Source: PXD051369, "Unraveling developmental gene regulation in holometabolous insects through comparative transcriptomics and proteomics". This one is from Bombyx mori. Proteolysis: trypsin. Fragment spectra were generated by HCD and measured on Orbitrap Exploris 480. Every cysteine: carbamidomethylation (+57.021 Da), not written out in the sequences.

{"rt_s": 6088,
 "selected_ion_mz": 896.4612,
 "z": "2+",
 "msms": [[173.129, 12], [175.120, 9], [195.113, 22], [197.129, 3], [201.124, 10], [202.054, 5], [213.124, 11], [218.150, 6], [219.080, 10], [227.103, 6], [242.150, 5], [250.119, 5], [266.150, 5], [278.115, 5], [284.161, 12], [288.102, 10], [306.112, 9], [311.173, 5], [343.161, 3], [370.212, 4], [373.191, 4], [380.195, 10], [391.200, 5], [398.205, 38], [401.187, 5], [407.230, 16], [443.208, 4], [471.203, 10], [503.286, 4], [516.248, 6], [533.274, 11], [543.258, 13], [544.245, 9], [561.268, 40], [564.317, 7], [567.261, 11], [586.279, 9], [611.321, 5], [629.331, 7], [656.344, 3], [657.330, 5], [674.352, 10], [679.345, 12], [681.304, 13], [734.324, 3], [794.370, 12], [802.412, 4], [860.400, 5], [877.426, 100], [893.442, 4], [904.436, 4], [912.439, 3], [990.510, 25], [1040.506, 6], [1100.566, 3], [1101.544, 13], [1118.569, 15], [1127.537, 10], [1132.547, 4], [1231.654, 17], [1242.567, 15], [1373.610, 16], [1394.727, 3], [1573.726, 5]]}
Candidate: (ac)-LGANYLQIPVNCPYK
Chance of being right: 0.70
Observed mass: 1790.908 Da
Fragment matches:
407.23: y3
567.26: y4
681.30: y5
877.43: y7
990.51: y8
1118.57: y9
1231.65: y10
1394.73: y11
213.12: b2
284.16: b3
398.21: b4
561.27: b5
674.35: b6
802.41: b7
860.40: y7-NH3
1101.54: y9-NH3
195.11: b2-H2O
266.15: b3-H2O
380.20: b4-H2O
543.26: b5-H2O
544.25: b5-NH3
656.34: b6-H2O
657.33: b6-NH3
370.21: a4
533.27: a5
197.13: internal PV
242.15: internal LQ
250.12: internal NY-CO
278.12: internal NY
311.17: internal PVN
391.20: internal NYL
471.20: internal PVNC